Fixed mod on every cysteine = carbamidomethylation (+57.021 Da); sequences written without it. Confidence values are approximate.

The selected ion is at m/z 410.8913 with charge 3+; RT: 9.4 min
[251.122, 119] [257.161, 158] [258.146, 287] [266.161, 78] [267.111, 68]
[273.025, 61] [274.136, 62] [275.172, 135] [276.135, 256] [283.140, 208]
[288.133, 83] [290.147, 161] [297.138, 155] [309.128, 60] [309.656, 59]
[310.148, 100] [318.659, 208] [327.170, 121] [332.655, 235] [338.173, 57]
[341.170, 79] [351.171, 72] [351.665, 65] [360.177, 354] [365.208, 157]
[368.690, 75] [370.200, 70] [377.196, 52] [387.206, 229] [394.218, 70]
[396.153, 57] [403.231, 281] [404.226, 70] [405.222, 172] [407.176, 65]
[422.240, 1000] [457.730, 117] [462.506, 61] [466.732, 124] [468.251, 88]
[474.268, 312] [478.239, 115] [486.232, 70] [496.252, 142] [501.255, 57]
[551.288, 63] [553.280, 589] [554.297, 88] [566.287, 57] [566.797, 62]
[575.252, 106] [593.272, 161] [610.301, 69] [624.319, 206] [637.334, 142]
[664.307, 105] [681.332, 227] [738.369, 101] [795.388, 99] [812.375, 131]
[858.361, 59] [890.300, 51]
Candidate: AKVHGTYALDR (99%)
Mods: none
Mass error: +0.3 ppm
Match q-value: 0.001
Observed mass: 1229.652 Da
Residues whose order the peaks leave open: A1-V3, D10-R11
Interpreted peaks: {"290.147": "y(2)", "403.231": "y(3)", "474.268": "y(4)", "637.334": "y(5)", "738.369": "y(6)", "795.388": "y(7)", "466.732": "y(8)^2", "457.730": "y(8)-H2O^2", "370.200": "b(7)-H2O^2", "405.222": "p-NH3^3"}
Likely interfering peptide: KHETNAMFQK/3 at m/z 411.87, with b(2) 266.161, y(2) 275.172, y(3) 422.240, b(4) 496.252, y(4) 553.280, y(5) 624.319, b(6) 681.332, b(7) 812.375

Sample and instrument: Sample species: Myxococcus xanthus DK 1622. The digestion used trypsin. Which instrument and fragmentation? Orbitrap Exploris 480 and HCD.